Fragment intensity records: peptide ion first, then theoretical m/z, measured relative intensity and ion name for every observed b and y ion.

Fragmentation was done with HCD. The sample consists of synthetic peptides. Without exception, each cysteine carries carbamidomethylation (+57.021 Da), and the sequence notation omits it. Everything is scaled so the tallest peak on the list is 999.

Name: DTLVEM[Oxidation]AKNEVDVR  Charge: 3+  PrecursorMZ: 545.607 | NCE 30
175.119, 90 y(1)
217.082, 320 b(2)
274.187, 999 y(2)
330.166, 110 b(3)
389.214, 80 y(3)
429.234, 20 b(4)
430.235, 30 y(7)^2
465.754, 40 y(8)^2
488.283, 80 y(4)
539.271, 150 y(9)^2
603.793, 470 y(10)^2
617.325, 60 y(5)
653.327, 689 y(11)^2
709.869, 450 y(12)^2
731.368, 200 y(6)
859.463, 60 y(7)
930.500, 60 y(8)
1147.530, 20 b(10)
1206.578, 10 y(10)

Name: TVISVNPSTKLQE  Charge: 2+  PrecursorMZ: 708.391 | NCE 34
148.060, 70 y(1)
201.123, 999 b(2)
276.119, 70 y(2)
314.207, 170 b(3)
401.239, 90 b(4)
401.719, 60 y(7)^2
517.298, 160 y(4)
618.346, 70 y(5)
705.378, 90 y(6)
802.430, 599 y(7)
916.473, 180 y(8)
1015.542, 50 y(9)
1102.574, 130 y(10)
1215.658, 70 y(11)

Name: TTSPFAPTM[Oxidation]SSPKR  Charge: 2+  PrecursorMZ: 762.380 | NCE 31
175.119, 70 y(1)
203.103, 60 b(2)
290.135, 20 b(3)
387.187, 10 b(4)
400.267, 60 y(3)
460.237, 160 y(8)^2
487.299, 20 y(4)
495.755, 190 y(9)^2
534.256, 40 b(5)
569.290, 100 y(10)^2
574.331, 40 y(5)
605.293, 50 b(6)
617.816, 719 y(11)^2
661.332, 330 y(12)^2
711.856, 20 y(13)^2
721.366, 40 y(6)
822.414, 30 y(7)
919.467, 999 y(8)
990.504, 320 y(9)
1124.493, 10 b(11)
1137.572, 110 y(10)
1234.625, 180 y(11)
1321.657, 60 y(12)

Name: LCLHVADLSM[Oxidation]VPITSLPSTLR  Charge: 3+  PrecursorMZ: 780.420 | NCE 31
175.119, 40 y(1)
274.122, 20 b(2)
287.171, 10 y(5)^2
405.202, 30 b(7)^2
461.744, 20 b(8)^2
476.283, 30 y(4)
494.295, 40 y(9)^2
505.260, 20 b(9)^2
524.265, 70 b(4)
542.822, 130 y(10)^2
573.336, 470 y(5)
578.778, 60 b(10)^2
592.356, 20 y(11)^2
623.333, 110 b(5)
628.312, 20 b(11)^2
676.839, 10 b(12)^2
686.420, 80 y(6)
694.370, 70 b(6)
773.452, 220 y(7)
809.397, 150 b(7)
874.499, 539 y(8)
922.482, 160 b(8)
987.583, 120 y(9)
1009.514, 100 b(9)
1084.636, 999 y(10)
1156.549, 160 b(10)
1183.704, 40 y(11)
1255.617, 160 b(11)

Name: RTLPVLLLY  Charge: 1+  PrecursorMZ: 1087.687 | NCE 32
258.156, 380 b(2)
371.240, 340 b(3)
567.361, 190 b(5)
680.445, 280 b(6)
717.455, 230 y(6)
793.529, 619 b(7)
906.614, 999 b(8)

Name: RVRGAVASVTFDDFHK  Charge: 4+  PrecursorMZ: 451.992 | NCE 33
147.113, 80 y(1)
216.124, 10 y(3)^2
284.172, 150 y(2)
320.206, 40 b(6)^2
331.151, 10 y(5)^2
333.202, 30 b(10)^3
355.725, 160 b(7)^2
399.241, 999 b(8)^2
404.685, 40 y(6)^2
431.240, 100 y(3)
448.775, 430 b(9)^2
455.209, 20 y(7)^2
499.299, 240 b(10)^2
546.267, 90 y(4)
572.833, 10 b(11)^2
630.346, 20 b(12)^2
661.294, 210 y(5)
687.860, 30 b(13)^2
797.474, 20 b(8)
808.362, 120 y(6)
909.410, 50 y(7)

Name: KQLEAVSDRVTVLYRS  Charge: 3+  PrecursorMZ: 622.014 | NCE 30
106.050, 20 y(1)
257.161, 60 b(2)
370.245, 40 b(3)
425.214, 20 y(3)
497.296, 150 y(8)^2
499.287, 10 b(4)
514.280, 10 b(9)^2
538.298, 40 y(4)
554.809, 10 y(9)^2
598.325, 90 y(10)^2
637.367, 20 y(5)
647.859, 90 y(11)^2
663.872, 10 b(12)^2
683.378, 260 y(12)^2
720.414, 10 b(13)^2
738.414, 30 y(6)
747.899, 350 y(13)^2
804.441, 999 y(14)^2
837.483, 20 y(7)
868.471, 739 y(15)^2
871.452, 20 b(8)